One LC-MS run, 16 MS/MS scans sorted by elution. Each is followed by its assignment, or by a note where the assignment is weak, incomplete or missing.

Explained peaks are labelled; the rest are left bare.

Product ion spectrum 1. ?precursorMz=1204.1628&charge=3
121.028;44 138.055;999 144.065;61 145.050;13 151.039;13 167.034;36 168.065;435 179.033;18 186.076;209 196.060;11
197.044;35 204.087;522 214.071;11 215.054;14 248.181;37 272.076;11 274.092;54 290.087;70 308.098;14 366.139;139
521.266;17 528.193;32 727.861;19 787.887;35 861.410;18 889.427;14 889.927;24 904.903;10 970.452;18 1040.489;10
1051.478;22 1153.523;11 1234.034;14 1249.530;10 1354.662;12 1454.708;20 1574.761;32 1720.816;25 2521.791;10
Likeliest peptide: no peptide assigned

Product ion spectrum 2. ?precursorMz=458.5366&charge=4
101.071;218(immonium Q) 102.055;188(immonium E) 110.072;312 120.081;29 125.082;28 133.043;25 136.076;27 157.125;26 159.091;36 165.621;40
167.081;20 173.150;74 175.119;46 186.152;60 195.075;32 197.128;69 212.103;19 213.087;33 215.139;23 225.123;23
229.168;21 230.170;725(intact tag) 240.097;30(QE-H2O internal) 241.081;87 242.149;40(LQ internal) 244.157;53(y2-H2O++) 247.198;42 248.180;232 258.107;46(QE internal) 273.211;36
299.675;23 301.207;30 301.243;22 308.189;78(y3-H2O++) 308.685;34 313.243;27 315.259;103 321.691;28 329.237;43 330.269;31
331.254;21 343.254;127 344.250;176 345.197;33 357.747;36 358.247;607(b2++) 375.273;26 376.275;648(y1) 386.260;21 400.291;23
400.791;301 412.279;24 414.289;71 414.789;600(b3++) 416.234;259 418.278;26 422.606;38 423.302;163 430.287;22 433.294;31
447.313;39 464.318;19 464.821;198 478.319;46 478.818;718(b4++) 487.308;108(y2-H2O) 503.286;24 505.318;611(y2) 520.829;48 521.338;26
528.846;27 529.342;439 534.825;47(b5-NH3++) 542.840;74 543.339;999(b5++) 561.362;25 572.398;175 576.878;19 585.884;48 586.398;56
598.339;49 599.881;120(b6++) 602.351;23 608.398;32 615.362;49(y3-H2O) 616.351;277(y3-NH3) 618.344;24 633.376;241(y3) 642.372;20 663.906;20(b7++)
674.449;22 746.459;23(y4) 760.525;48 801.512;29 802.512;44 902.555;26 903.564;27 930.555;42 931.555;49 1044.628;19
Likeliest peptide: (+229.16)-QK(+229.16)LQELQEK(+229.16)
How sure: 99%

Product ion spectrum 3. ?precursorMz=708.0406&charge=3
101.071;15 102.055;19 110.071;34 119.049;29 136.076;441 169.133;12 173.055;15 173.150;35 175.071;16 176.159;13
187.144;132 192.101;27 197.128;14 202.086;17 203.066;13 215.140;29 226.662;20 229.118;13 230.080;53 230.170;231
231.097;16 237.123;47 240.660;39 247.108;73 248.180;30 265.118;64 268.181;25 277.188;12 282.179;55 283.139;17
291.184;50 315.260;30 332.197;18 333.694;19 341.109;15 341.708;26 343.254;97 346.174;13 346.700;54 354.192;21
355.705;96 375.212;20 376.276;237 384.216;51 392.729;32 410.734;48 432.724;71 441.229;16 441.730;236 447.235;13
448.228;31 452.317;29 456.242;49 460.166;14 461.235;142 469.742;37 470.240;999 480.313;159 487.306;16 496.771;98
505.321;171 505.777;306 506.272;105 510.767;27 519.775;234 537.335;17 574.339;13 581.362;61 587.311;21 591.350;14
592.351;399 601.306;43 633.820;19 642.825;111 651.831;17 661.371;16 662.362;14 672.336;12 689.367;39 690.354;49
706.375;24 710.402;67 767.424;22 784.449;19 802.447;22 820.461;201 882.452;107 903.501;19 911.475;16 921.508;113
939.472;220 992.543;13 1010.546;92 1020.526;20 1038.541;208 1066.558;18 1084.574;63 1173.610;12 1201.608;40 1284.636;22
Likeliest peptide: no peptide assigned

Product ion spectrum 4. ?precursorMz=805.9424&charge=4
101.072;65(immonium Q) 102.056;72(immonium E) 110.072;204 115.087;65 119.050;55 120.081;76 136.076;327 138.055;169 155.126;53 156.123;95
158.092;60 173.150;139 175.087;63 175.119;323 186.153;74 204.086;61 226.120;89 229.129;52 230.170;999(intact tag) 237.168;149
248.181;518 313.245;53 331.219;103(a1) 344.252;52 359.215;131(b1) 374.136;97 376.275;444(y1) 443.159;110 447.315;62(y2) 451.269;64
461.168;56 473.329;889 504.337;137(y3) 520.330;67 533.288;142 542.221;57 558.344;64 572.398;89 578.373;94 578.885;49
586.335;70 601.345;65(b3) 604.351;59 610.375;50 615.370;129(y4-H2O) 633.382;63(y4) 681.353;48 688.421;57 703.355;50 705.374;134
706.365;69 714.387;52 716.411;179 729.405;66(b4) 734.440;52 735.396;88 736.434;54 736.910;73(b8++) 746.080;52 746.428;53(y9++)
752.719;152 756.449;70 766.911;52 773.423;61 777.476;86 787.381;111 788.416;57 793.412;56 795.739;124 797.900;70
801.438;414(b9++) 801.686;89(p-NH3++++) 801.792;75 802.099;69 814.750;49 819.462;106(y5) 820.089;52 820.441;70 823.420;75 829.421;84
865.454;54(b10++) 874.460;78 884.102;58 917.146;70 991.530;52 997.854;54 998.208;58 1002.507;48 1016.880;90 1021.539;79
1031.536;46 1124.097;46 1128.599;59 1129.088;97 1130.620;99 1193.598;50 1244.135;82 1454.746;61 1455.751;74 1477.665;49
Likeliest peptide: (+229.16)-ELEQEQK(+229.16)EEQLSK(+229.16)DWEGAK(+229.16)
How sure: 99%

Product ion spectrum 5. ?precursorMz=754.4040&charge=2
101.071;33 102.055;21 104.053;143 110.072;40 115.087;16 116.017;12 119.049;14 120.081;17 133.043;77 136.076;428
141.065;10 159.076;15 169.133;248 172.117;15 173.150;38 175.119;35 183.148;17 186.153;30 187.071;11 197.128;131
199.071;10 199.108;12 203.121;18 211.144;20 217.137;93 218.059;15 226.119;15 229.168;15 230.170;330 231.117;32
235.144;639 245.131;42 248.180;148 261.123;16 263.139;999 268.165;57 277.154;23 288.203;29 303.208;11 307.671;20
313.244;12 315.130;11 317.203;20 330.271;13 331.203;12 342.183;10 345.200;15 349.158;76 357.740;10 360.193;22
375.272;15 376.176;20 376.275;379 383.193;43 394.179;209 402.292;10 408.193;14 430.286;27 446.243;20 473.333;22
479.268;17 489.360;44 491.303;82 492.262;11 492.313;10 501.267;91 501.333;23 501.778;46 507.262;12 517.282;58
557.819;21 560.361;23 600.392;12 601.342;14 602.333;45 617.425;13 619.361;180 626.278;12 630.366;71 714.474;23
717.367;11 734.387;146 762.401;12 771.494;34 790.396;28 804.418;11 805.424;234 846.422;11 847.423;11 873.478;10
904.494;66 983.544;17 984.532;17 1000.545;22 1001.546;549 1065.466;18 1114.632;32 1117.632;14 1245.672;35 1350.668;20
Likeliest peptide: not identified

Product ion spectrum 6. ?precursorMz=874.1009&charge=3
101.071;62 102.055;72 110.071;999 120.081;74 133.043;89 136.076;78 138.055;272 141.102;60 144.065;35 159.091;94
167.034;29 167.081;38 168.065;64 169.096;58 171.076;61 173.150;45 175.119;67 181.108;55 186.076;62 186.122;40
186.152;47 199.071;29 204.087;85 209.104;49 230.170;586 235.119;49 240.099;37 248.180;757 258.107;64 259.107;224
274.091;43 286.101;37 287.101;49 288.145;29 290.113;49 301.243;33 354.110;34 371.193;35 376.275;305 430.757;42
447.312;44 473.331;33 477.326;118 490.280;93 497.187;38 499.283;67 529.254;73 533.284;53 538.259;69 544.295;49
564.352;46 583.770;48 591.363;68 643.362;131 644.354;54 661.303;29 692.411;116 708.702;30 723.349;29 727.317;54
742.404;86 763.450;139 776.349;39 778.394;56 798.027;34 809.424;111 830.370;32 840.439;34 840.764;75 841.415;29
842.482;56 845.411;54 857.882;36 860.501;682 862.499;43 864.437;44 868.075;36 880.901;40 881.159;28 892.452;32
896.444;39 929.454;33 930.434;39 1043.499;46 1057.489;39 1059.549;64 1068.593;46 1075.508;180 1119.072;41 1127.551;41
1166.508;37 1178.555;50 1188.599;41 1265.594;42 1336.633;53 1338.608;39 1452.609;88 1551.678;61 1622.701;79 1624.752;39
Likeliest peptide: unknown

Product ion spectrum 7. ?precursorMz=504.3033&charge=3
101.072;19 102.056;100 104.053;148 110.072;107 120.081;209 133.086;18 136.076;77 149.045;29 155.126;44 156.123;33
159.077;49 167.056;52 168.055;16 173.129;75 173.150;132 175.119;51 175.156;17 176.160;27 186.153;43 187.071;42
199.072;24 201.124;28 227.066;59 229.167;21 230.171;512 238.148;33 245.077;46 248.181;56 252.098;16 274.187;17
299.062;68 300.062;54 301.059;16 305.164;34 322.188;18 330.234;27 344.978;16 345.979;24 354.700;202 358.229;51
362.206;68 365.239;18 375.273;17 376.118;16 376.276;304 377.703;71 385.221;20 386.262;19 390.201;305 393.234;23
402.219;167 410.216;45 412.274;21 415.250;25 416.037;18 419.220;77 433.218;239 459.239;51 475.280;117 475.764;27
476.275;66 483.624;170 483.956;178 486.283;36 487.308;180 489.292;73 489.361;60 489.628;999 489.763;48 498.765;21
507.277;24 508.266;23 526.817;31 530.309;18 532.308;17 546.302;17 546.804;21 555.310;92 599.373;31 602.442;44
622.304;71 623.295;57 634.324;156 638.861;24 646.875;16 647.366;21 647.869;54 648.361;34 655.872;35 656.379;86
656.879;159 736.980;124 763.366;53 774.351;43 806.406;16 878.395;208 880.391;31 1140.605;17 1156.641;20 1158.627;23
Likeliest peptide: not identified

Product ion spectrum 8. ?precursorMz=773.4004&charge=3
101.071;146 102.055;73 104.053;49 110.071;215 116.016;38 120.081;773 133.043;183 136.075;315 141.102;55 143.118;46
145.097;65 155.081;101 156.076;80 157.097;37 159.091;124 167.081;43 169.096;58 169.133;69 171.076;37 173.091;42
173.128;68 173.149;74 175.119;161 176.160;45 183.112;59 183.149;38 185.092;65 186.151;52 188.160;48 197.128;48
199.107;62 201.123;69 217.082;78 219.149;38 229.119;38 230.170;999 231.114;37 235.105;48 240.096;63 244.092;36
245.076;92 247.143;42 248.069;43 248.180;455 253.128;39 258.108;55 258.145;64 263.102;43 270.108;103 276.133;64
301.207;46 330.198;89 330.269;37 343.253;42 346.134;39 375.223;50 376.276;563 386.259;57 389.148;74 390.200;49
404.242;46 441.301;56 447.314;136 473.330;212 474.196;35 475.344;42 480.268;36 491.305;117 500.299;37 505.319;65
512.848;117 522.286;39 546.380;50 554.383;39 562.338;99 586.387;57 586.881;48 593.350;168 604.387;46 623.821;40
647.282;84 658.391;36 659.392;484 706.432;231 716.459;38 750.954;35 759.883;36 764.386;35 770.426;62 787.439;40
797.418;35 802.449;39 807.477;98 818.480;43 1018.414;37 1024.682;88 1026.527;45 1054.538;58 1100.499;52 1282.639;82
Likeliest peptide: no peptide assigned

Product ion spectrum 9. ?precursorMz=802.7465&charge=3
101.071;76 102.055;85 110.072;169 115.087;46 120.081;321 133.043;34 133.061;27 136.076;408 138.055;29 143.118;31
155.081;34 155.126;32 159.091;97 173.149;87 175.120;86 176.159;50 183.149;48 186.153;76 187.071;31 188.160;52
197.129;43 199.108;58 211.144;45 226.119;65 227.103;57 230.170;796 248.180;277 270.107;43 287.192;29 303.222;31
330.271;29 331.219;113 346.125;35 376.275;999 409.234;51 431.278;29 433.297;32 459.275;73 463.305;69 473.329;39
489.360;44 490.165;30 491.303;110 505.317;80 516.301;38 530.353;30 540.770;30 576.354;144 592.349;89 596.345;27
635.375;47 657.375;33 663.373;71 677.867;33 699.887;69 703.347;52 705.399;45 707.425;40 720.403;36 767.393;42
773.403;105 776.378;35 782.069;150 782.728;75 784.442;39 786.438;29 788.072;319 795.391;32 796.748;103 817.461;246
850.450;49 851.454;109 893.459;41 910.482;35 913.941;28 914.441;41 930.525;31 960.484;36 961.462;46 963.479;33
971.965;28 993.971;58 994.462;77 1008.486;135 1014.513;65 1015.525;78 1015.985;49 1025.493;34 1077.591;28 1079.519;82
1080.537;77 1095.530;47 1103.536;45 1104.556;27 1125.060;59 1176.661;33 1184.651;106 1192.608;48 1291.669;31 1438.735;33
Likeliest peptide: no reliable match

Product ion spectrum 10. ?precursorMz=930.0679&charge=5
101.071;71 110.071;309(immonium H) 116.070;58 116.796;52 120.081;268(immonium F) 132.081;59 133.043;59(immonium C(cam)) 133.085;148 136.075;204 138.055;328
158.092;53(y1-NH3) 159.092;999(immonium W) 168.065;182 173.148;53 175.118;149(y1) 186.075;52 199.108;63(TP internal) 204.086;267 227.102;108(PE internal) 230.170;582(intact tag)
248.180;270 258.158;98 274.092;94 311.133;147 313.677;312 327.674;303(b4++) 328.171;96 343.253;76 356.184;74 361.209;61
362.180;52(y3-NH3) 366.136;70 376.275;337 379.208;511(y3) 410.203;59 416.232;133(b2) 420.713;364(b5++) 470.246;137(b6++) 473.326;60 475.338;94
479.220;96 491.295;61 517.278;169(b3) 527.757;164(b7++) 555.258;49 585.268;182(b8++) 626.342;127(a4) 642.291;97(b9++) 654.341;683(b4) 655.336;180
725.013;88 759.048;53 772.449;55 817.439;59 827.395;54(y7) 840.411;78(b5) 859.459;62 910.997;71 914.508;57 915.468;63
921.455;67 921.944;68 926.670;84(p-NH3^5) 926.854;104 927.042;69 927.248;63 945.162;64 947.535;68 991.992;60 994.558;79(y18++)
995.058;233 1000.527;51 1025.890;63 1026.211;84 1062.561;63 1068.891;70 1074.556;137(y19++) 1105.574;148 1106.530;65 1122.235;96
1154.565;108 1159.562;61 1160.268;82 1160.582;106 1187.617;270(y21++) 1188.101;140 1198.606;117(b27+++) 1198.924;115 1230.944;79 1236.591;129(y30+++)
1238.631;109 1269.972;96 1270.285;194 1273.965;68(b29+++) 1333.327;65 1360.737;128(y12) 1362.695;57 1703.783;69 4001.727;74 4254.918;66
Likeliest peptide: (+229.16)-GETHWVDDNC(+57.02)EEIK(+229.16)TPEC(+57.02)PAGFVRPPLIIFSVDGFR
How sure: 90%

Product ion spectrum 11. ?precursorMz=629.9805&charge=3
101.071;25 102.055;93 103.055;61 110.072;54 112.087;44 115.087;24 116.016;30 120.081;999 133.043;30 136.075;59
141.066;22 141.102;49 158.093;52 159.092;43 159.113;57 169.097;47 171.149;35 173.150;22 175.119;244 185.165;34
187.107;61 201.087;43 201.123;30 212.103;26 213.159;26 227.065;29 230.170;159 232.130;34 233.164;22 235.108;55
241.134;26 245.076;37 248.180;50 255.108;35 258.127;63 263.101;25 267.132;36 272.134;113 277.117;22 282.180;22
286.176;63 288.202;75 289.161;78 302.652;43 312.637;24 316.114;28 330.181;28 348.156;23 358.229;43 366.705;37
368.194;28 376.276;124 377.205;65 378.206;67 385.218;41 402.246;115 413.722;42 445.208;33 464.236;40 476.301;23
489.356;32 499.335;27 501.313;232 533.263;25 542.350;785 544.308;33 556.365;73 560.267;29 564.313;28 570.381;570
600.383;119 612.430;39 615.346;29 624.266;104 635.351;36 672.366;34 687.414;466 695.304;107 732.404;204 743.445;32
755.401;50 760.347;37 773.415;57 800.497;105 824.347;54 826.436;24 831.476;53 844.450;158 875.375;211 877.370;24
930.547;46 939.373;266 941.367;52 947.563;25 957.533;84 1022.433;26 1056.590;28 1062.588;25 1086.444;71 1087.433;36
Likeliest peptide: none found
Some peaks fit a peptide that may have been co-isolated: (+229.16)-M(+15.99)SC(+57.02)AEDFLSVVLNR/3 at m/z 629.32, with 175.12 -> y1; 289.16 -> y2; 402.25 -> y3; 464.24 -> b2; 501.31 -> y4; 600.38 -> y5; 624.27 -> b3; 687.41 -> y6; 695.30 -> b4; 800.50 -> y7; 824.35 -> b5; 939.37 -> b6; 947.56 -> y8; 1062.59 -> y9; 1086.44 -> b7

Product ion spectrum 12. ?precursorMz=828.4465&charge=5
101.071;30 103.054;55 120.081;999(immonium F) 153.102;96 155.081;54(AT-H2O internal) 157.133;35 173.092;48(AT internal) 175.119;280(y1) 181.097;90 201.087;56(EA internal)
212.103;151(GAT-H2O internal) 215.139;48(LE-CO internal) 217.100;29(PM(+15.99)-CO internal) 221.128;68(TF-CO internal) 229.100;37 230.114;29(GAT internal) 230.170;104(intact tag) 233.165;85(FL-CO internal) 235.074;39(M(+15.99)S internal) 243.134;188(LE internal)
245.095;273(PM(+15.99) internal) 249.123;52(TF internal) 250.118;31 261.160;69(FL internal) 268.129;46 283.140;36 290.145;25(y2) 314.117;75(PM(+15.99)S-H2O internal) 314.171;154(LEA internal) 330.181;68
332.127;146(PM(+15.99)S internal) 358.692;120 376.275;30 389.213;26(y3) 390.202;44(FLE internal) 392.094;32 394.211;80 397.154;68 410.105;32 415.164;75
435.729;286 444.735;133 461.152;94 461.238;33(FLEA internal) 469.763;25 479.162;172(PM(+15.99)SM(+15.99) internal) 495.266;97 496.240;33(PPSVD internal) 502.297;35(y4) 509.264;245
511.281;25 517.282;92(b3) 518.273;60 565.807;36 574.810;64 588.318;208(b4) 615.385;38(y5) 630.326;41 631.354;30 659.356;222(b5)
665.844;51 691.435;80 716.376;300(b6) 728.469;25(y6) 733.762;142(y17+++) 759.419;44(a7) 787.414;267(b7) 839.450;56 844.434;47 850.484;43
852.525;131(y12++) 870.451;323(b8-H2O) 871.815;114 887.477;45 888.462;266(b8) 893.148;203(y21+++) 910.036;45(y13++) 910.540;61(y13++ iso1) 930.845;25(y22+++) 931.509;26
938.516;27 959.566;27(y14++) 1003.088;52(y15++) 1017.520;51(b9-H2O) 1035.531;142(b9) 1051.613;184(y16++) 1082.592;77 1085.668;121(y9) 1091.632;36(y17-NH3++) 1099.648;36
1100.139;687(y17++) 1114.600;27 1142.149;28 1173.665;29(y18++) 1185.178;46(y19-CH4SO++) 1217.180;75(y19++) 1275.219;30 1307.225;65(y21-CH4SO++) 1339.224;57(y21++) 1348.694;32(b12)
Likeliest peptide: (+229.16)-GTEAAGATFLEAIPM(+15.99)SM(+15.99)PPSVDFNK(+229.16)PFLIIIVDR
How sure: 98%

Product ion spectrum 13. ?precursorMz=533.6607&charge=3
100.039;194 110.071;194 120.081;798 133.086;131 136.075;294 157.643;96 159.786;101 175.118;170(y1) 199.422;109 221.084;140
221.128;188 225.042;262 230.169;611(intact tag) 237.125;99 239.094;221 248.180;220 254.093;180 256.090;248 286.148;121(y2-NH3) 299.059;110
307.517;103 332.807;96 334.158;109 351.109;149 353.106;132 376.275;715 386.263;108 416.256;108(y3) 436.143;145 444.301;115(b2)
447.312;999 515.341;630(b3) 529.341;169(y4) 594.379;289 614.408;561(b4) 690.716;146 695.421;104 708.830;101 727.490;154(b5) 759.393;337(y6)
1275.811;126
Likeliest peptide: (+229.16)-TIAVLLDDILQR
How sure: 98%

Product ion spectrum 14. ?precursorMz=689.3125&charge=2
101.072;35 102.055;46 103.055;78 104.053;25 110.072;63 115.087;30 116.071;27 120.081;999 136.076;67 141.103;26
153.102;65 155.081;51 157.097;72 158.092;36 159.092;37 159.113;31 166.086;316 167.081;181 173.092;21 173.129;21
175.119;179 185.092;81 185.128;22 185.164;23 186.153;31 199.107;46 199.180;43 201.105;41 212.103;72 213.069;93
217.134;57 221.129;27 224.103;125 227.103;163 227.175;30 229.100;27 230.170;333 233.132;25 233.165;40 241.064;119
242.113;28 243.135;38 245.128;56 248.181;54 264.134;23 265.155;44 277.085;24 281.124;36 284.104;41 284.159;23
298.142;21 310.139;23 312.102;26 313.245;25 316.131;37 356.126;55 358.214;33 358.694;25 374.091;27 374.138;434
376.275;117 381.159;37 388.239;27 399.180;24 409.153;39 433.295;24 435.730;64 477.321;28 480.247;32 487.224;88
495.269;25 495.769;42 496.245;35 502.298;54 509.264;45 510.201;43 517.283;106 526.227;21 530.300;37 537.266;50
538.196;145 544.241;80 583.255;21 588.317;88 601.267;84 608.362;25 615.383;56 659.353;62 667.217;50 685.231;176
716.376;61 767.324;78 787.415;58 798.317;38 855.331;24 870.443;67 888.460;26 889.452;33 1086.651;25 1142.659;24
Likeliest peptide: none found

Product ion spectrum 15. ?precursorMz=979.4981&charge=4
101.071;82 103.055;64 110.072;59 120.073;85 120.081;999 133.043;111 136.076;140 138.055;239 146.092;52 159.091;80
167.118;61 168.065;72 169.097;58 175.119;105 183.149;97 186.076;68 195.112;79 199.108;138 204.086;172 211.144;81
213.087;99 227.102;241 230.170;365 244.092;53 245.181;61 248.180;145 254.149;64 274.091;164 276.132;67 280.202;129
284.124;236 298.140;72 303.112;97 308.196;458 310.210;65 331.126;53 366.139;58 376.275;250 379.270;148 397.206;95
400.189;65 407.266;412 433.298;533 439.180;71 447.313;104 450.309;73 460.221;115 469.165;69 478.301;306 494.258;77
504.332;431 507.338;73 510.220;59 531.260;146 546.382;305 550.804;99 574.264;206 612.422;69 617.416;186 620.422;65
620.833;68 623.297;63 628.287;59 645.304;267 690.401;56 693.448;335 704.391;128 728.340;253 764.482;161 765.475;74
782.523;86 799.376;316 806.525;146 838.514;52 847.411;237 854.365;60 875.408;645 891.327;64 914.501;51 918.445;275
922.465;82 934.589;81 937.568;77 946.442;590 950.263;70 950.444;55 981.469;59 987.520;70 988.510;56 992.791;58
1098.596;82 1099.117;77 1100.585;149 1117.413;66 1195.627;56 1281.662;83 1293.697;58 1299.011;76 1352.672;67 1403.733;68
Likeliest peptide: not identified

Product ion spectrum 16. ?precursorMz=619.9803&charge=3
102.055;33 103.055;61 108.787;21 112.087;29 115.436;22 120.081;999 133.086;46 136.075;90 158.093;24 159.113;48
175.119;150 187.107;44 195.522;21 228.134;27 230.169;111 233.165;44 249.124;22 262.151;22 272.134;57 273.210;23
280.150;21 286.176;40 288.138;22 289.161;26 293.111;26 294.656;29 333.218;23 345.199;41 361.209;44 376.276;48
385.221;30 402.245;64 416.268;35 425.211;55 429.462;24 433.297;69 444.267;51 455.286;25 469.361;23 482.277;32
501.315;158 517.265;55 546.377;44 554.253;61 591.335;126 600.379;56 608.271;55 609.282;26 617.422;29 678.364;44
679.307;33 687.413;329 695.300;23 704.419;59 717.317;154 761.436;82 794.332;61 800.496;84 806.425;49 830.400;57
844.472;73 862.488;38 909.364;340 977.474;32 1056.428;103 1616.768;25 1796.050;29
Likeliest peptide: unknown

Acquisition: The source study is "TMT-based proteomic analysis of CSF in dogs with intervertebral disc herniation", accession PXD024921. The sample originates from Canis lupus familiaris. Peptides were produced with trypsin as the protease. Acquisition instrument: Q Exactive Plus.